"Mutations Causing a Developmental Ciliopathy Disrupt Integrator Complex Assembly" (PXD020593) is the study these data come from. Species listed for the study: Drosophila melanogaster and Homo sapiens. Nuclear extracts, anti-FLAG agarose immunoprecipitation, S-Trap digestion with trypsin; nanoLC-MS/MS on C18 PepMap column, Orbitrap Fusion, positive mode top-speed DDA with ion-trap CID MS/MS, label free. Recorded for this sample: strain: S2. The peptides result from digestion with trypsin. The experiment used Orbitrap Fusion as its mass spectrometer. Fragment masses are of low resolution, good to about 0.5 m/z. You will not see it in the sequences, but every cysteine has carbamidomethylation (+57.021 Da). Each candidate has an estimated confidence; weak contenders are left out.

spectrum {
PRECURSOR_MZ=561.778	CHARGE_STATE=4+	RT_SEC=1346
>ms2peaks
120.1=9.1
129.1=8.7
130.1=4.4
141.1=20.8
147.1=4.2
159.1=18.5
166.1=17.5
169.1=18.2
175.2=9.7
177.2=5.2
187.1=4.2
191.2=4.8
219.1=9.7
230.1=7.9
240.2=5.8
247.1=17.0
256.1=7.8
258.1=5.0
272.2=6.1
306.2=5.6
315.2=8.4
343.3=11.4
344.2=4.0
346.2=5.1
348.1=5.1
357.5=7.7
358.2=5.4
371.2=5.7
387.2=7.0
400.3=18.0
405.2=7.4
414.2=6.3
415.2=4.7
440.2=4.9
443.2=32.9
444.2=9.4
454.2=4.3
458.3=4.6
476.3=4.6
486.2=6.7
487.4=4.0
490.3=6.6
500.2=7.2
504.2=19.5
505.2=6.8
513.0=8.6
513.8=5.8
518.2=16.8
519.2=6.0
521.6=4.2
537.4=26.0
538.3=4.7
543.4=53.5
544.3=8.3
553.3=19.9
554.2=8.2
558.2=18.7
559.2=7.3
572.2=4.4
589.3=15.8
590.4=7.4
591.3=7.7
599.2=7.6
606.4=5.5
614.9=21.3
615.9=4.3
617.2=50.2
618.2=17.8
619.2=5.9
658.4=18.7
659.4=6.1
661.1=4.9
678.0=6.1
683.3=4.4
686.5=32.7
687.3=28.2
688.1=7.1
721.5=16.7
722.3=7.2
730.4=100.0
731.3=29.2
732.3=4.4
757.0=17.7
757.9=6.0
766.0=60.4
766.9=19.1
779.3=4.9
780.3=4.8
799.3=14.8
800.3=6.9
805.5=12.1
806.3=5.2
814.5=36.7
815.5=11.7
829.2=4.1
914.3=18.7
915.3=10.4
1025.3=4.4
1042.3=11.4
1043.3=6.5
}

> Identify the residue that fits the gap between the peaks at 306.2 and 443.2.
The difference is 137.0, which corresponds to histidine (H), residue mass 137.1.

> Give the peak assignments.
175.2 y1+ +R, 306.2 y2+ +M, 443.2 y3+ +H, 558.2 y4+ +D, 686.5 y5+ +K, 799.3 y6+ +L, 400.3 y6++, 914.3 y7+ +D, 1042.3 y8+ +Q, 614.9 y9++ +W, 658.4 y10++ +S, 730.4 y12++ +SG, 766.0 y13++ +A, 814.5 y14++ +P, 543.4 y14+++, 247.1 b2+ +VM(+15.99), 346.2 b3+ +V, 504.2 b5+ +TG, 617.2 b6+ +L, 721.5 y12-H2O++, 757.0 y13-H2O++, 805.5 y14-H2O++, 486.2 b5-H2O+, 219.1 a2+, 589.3 a6+, 159.1 W immonium, 444.2 y3+ 13C, 505.2 b5+ 13C, 559.2 y4+ 13C, 618.2 b6+ 13C, 800.3 y6+ 13C, 915.3 y7+ 13C, 1043.3 y8+ 13C

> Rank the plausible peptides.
{"VM(+15.99)VTGLPASGSWQDLKDHMR": "99%"}